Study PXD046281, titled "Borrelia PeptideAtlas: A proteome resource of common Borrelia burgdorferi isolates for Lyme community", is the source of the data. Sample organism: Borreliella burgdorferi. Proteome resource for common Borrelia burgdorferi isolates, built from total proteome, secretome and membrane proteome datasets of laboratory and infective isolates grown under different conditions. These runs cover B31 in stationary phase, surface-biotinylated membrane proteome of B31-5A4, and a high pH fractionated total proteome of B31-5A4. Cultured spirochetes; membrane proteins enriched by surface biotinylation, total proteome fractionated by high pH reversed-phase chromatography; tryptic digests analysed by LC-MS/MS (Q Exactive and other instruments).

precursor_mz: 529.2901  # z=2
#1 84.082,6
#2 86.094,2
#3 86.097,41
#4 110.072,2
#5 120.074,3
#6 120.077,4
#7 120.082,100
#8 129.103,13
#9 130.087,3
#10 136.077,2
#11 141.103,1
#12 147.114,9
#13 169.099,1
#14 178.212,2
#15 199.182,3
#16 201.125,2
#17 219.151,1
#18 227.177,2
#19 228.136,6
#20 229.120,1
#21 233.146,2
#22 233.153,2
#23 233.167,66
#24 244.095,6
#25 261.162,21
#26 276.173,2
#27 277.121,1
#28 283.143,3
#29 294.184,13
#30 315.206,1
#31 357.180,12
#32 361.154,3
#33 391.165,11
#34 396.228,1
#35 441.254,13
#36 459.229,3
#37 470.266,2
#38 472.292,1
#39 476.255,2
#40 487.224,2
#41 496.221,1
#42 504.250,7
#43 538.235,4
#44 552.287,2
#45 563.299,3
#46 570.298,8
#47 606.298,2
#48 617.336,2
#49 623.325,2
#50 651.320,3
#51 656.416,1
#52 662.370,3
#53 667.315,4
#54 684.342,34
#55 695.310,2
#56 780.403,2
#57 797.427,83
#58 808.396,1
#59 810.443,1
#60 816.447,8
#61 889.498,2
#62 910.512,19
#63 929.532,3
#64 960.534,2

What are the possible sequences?
(+42.01)-IREERAIE (85%); or none of these (15%)

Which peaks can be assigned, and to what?
- imm(L/I), 86.097
- b3, 441.254
- b4-H2O, 552.287
- b4, 570.298
- y5, 617.336
- b6-NH3, 780.403
- b6, 797.427
- b7, 910.512

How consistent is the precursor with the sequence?
The calculated m/z is 529.2855, so the error is +8.8 ppm.